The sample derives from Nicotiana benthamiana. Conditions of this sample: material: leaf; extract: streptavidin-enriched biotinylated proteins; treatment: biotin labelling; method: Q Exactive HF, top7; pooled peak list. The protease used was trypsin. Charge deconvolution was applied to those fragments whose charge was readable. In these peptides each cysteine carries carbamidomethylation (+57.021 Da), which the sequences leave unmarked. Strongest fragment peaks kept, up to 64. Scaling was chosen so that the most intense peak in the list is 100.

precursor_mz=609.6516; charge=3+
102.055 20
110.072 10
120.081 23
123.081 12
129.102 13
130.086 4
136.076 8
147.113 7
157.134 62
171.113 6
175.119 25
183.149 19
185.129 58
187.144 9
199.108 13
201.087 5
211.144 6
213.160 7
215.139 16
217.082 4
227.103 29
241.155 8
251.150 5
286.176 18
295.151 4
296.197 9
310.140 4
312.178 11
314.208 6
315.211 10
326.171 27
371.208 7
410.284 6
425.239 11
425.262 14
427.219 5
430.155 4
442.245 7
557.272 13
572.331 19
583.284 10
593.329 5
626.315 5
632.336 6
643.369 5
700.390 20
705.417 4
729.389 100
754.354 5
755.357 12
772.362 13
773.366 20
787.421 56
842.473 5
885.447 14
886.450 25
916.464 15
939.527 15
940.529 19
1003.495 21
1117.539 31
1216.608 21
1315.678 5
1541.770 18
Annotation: immonium E (102.055), immonium H (110.072), immonium F (120.081), a2 (157.134), internal-TP-CO (171.113), y1 (175.119), b2 (185.129), internal-LT-CO (187.144), internal-TP (199.108), internal-LT (215.139), internal-SE (217.082), internal-PE (227.103), internal-LH (251.150), b3 (286.176), y2-NH3 (295.151), y2 (312.178), internal-PEV (326.171), internal-PEVV (425.239), y3 (425.262), internal-TPEV (427.219), y4 (572.331), b6-H2O (593.329), internal-PEVVNS (626.315), y5 (643.369), y6 (700.390), y7 (787.421), y8 (916.464), y9 (1003.495), y10 (1117.539), y11 (1216.608), y12 (1315.678), y14 (1541.770)
Proposed peptide: ALTPEVVNSESGAFLHR, confident, 99%
Chemical formula: C80H127N23O26
Theoretical neutral mass: 1825.9323 Da
Mass error: +0.4 ppm
Bond coverage: 14 of 16
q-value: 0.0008
Order not fixed by the main ion series: A1-L2, P4-E5